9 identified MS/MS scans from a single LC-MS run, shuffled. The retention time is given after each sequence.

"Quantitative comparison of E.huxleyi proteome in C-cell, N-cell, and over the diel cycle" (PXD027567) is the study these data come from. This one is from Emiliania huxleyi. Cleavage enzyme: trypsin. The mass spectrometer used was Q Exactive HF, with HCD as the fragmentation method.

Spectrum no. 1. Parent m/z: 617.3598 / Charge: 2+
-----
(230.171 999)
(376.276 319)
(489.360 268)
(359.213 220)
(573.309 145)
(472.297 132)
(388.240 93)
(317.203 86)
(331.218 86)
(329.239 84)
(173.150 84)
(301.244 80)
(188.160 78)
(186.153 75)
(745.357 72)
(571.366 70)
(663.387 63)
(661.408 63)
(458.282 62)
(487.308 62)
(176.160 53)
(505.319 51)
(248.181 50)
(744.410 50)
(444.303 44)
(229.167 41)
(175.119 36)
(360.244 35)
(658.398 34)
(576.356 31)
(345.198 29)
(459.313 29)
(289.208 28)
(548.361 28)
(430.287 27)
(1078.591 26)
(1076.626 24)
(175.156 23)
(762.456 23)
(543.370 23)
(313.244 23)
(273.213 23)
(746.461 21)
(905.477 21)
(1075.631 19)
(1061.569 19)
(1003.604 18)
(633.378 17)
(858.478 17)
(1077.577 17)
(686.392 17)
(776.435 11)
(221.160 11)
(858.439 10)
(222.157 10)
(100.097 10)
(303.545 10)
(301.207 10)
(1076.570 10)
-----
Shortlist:
1. [TMT6plex]-VEDGDLK[TMT6plex] [very high, 98%]
Peak assignments: y1 = 376.28, y2 = 489.36, y4 = 661.41, y5 = 776.44, y6 = 905.48, b1 = 329.24, b2 = 458.28, b3 = 573.31, b5 = 745.36, b6 = 858.44, a1 = 301.24, a2 = 430.29, intact tag = 230.17
Further peaks fit a co-eluting peptide: [TMT6plex]-ELVSAEK[TMT6plex]/2 at m/z 617.38, with b2 = 472.30, y2 = 505.32, b3 = 571.37, y3 = 576.36, b4 = 658.40, y4 = 663.39, y5 = 762.46, b6 = 858.48
RT (min): 65.1

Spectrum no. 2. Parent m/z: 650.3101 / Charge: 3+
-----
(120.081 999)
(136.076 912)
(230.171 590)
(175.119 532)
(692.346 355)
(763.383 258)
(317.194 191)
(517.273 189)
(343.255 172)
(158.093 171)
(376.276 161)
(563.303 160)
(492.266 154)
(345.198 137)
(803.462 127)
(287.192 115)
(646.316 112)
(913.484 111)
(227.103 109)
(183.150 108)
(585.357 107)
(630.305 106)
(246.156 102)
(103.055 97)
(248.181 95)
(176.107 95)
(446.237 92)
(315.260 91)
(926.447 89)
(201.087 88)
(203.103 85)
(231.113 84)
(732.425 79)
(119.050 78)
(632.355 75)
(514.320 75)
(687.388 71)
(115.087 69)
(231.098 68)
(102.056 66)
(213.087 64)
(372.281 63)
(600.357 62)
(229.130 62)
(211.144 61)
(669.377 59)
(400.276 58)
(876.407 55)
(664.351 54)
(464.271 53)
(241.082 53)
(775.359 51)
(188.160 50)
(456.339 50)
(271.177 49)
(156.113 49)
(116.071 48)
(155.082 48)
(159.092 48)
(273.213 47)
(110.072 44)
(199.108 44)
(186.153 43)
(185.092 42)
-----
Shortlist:
1. [TMT6plex]-DFAEAYFTEEAEAAR [very high, 99%]
Peak assignments: y1 = 175.12, y2 = 246.16, y3 = 317.19, y4 = 446.24, y5 = 517.27, y6 = 646.32, y7 = 775.36, y8 = 876.41, b1 = 345.20, b2 = 492.27, b3 = 563.30, b4 = 692.35, b5 = 763.38, b6 = 926.45, y1-NH3 = 158.09, y2-NH3 = 229.13, a2 = 464.27, a4 = 664.35, int. AE = 201.09, int. TE-CO = 203.10, int. TE-H2O = 213.09, int. TE = 231.10, imm. E = 102.06, imm. F = 120.08, imm. Y = 136.08, intact tag = 230.17
Further peaks fit a co-eluting peptide: [TMT6plex]-GINAFAPILR/2 at m/z 650.90, with b2 = 400.28, b3 = 514.32, b4 = 585.36, b5 = 732.43, b6 = 803.46
RT (min): 175.1

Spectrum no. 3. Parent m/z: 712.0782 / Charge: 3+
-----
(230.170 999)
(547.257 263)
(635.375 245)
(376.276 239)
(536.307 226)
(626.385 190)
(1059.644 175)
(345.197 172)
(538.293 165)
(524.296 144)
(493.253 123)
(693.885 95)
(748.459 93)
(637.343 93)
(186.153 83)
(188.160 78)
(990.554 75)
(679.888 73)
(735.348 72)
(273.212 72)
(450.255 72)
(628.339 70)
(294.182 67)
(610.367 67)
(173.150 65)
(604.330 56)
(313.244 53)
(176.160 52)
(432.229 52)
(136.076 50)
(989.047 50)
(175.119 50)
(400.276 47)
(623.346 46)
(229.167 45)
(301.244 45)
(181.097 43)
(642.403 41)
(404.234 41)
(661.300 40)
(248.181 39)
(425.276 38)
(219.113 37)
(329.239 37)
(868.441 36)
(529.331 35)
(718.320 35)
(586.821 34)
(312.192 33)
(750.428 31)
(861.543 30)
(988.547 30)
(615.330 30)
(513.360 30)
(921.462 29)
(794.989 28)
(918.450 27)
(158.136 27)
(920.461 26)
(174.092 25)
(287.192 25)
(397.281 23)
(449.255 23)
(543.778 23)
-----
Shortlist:
1. [TMT6plex]-DSDNGK[TMT6plex]PTLIVC[Carbamidomethyl]K[TMT6plex] [very high, 99%]
Peak assignments: y1 = 376.28, y2 = 536.31, y3 = 635.38, y4 = 748.46, y5 = 861.54, y7 = 1059.64, b1 = 345.20, b2 = 432.23, b3 = 547.26, b4 = 661.30, b5 = 718.32, b6++ = 538.29, b7++ = 586.82, b8++ = 637.34, b9++ = 693.89, b10++ = 750.43, b8-H2O++ = 628.34, a2 = 404.23, int. PTL-H2O = 294.18, int. PTL = 312.19, int. PTLI = 425.28, int. NGK[TMT6plex] = 529.33, int. NGK[TMT6plex]P = 626.39, intact tag = 230.17
RT (min): 109.7

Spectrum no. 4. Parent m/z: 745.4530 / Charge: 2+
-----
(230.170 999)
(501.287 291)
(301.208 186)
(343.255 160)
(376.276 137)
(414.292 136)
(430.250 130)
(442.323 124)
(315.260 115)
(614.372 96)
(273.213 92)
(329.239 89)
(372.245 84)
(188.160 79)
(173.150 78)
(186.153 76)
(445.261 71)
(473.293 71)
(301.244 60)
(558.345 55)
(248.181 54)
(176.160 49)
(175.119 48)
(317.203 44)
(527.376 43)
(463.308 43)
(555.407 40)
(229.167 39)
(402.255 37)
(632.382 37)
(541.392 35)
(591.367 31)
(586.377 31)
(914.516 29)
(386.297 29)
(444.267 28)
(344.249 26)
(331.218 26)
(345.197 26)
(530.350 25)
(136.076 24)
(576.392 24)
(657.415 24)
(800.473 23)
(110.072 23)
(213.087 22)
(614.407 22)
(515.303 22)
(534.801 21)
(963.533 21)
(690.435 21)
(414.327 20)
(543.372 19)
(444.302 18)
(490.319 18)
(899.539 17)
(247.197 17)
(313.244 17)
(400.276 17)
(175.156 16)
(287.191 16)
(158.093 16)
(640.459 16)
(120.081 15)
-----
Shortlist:
1. [TMT6plex]-LALSGEVTNK[TMT6plex] [very high, 99%]
Peak assignments: y1 = 376.28, y2 = 490.32, y3 = 591.37, y4 = 690.44, y7 = 963.53, b1 = 343.26, b2 = 414.29, b3 = 527.38, b4 = 614.41, b6 = 800.47, b7 = 899.54, y2-NH3 = 473.29, a1 = 315.26, a2 = 386.30, intact tag = 230.17
RT (min): 116.4

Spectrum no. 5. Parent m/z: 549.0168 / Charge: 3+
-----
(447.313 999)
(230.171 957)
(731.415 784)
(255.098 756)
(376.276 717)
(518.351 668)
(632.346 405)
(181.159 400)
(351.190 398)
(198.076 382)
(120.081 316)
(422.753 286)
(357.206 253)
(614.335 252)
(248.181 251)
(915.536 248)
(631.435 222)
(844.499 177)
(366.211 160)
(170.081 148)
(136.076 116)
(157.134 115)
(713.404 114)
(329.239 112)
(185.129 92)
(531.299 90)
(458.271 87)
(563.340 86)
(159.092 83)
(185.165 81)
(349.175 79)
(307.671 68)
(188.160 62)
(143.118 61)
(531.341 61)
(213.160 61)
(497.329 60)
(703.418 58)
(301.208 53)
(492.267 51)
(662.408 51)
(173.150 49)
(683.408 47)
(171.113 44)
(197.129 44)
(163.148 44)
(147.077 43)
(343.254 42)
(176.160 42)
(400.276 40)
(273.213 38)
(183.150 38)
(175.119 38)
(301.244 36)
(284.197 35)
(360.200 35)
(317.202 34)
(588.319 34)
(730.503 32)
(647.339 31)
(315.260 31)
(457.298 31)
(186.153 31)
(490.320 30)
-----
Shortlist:
1. [TMT6plex]-ATETVLAVLAAK[TMT6plex] [very high, 99%]
Peak assignments: y1 = 376.28, y2 = 447.31, y3 = 518.35, y4 = 631.44, y5 = 730.50, b1 = 301.21, b3 = 531.30, b4 = 632.35, b5 = 731.42, b6 = 844.50, b7 = 915.54, b4-H2O = 614.34, b5-H2O = 713.40, a1 = 273.21, a5 = 703.42, int. AV-CO = 143.12, int. LA-CO = 157.13, int. AV = 171.11, int. LA = 185.13, int. VL-CO = 185.17, int. VL = 213.16, int. VLA = 284.20, intact tag = 230.17
RT (min): 206.7

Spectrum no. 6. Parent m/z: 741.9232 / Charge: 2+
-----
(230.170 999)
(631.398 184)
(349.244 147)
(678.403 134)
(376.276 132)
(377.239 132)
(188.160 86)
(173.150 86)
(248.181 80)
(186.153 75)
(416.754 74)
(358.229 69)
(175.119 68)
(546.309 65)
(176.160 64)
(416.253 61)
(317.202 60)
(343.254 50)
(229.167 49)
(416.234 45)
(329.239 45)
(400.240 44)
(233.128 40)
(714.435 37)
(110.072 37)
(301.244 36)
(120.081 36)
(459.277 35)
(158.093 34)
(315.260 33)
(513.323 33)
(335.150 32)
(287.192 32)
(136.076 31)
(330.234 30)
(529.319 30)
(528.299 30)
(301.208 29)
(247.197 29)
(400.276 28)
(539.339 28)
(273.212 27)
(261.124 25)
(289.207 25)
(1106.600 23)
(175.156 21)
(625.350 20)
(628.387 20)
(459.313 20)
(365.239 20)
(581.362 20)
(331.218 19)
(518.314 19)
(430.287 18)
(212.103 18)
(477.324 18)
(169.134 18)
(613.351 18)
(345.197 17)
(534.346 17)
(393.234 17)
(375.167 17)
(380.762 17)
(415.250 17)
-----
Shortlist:
1. [TMT6plex]-FPYNTPGTK[TMT6plex] [very high, 99%]
Peak assignments: y1 = 376.28, y2 = 477.32, y3 = 534.35, y4 = 631.40, y8 = 1106.60, b1 = 377.24, y2-H2O = 459.31, y5-H2O = 714.44, a1 = 349.24, int. PYN = 375.17, imm. F = 120.08, imm. Y = 136.08, intact tag = 230.17
RT (min): 103.1

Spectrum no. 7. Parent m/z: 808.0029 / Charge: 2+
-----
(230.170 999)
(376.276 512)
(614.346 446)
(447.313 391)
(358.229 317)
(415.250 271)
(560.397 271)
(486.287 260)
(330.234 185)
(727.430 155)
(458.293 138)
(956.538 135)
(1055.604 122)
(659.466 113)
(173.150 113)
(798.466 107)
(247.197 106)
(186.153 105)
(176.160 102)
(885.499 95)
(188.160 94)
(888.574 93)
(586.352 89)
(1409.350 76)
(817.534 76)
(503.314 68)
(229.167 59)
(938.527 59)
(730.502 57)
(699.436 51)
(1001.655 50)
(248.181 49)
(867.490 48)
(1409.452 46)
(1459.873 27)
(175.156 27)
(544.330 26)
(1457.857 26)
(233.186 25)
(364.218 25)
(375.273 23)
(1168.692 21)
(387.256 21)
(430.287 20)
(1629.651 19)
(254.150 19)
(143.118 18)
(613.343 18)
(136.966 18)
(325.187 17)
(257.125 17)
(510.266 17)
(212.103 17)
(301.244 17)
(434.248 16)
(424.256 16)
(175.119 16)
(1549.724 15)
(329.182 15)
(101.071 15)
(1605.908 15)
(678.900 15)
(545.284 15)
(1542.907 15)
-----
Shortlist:
1. [TMT6plex]-QGAQLASAVLAK[TMT6plex] [very high, 99%]
Peak assignments: y1 = 376.28, y2 = 447.31, y3 = 560.40, y4 = 659.47, y5 = 730.50, y6 = 817.53, y7 = 888.57, y8 = 1001.66, b1 = 358.23, b2 = 415.25, b3 = 486.29, b4 = 614.35, b5 = 727.43, b6 = 798.47, b7 = 885.50, b8 = 956.54, b9 = 1055.60, b10 = 1168.69, y2-NH3 = 430.29, b7-H2O = 867.49, b8-H2O = 938.53, a1 = 330.23, a2 = 387.26, a3 = 458.29, a4 = 586.35, a5 = 699.44, int. GAQ = 257.13, int. ASAV = 329.18, imm. Q = 101.07, intact tag = 230.17
RT (min): 144.0

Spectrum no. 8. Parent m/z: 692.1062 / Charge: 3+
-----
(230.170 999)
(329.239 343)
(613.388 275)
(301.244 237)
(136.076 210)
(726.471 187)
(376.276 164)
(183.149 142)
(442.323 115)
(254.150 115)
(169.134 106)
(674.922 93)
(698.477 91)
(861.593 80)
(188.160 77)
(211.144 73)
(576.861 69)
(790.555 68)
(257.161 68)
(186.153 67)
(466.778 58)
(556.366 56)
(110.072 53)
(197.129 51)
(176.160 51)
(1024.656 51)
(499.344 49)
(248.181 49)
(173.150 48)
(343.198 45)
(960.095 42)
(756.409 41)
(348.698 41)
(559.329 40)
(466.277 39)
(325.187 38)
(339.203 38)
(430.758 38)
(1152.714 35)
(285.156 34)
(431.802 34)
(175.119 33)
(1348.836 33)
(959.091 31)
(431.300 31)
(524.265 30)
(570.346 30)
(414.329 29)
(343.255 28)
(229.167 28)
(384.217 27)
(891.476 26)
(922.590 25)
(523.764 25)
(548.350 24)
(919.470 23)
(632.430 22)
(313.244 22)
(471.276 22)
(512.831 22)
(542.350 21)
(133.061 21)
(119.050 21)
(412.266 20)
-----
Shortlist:
1. [TMT6plex]-VIGGGLPVGAYAGK[TMT6plex]K[TMT6plex] [very high, 99%]
Peak assignments: y1 = 376.28, y3 = 790.56, y4 = 861.59, y4++ = 431.30, y5 = 1024.66, y5++ = 512.83, y6++ = 548.35, y7 = 1152.71, y7++ = 576.86, y9 = 1348.84, y9++ = 674.92, b1 = 329.24, b2 = 442.32, b3 = 499.34, b4 = 556.37, b5 = 613.39, b6 = 726.47, b8 = 922.59, a1 = 301.24, a2 = 414.33, a6 = 698.48, int. PV-CO = 169.13, int. LP-CO = 183.15, int. PV = 197.13, int. LP = 211.14, int. PVG = 254.15, int. IGGG = 285.16, int. GGLP = 325.19, imm. Y = 136.08, intact tag = 230.17, y4++ isotope = 431.80
Further peaks fit a co-eluting peptide: [TMT6plex]-GPSVEGYPSC[Carbamidomethyl]LK[TMT6plex]PIN/3 at m/z 692.71, with y1 = 133.06, y3 = 343.20, b3 = 471.28, b4 = 570.35, b6 = 756.41, b7 = 919.47
RT (min): 146.6

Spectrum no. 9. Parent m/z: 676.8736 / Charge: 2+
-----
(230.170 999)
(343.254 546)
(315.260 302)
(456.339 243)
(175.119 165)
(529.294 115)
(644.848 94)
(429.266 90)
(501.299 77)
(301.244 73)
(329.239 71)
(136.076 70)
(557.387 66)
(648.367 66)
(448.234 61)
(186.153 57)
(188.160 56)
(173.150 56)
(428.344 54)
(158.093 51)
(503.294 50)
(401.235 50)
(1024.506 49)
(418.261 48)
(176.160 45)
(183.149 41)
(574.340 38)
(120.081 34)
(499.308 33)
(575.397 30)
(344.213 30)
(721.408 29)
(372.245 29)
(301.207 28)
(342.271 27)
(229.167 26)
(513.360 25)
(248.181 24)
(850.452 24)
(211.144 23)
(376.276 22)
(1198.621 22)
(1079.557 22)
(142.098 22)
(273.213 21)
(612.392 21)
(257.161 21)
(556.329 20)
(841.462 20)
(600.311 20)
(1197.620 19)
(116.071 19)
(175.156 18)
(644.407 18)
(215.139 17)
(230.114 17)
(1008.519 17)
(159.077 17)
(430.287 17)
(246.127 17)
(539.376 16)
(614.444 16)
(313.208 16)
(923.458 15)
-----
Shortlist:
1. [TMT6plex]-VTGSFETGAVR [very high, 99%]
Peak assignments: y1 = 175.12, y5 = 503.29, y9 = 923.46, y10 = 1024.51, b1 = 329.24, b2 = 430.29, b4 = 574.34, b5 = 721.41, b6 = 850.45, b8 = 1008.52, b9 = 1079.56, y1-NH3 = 158.09, y2-NH3 = 257.16, b4-H2O = 556.33, a1 = 301.24, imm. F = 120.08, intact tag = 230.17
RT (min): 75.3